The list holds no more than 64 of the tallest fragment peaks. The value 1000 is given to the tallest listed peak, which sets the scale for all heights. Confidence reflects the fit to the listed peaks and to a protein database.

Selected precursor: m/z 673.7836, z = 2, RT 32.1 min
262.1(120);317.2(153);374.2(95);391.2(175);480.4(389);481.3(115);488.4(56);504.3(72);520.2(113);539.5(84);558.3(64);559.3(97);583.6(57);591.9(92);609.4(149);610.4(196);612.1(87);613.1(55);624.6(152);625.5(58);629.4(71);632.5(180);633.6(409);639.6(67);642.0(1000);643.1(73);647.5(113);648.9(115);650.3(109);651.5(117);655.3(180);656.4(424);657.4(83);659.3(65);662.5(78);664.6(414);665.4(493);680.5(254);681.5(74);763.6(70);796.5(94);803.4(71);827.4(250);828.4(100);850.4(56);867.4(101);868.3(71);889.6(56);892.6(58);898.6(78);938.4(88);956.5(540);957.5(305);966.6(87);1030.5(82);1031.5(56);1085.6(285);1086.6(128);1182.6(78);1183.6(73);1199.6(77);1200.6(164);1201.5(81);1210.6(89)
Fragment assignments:
262.1,b(2)
317.2,y(3)
374.2,b(3)-NH3
391.2,b(3)
480.4,y(4)
481.3,y(4) 13C
520.2,b(4)
609.4,y(5)
662.5,y(6)-H2O
664.6,precursor-H2O++
680.5,y(6)
681.5,y(6) 13C
827.4,y(7)
828.4,y(7) 13C
850.4,b(7)-NH3
867.4,b(7)
868.3,b(7) 13C
956.5,y(8)
957.5,y(8) 13C
1030.5,b(8)
1031.5,b(8) 13C
1085.6,y(9)
1086.6,y(9) 13C
1199.6,y(10)
1200.6,b(10)
1201.5,b(10) 13C
Peptide call: M(+15.99)NEEM(+15.99)AEYGLK - very high
Elemental formula: C55H87N13O22S2 | Mass error: -0.3 ppm | Matched intensity: 45% | Species: Clostridioides difficile | Neutral mass: 1345.553 Da | Order not fixed by the main ion series: G9-L10

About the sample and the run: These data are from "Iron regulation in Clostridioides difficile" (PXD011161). The sample derives from Clostridioides difficile 050-P50-2011. Enzyme: trypsin. Fragmentation by CID; spectra measured on LTQ Orbitrap Elite. MS2 resolution: low (0.5 m/z tolerance).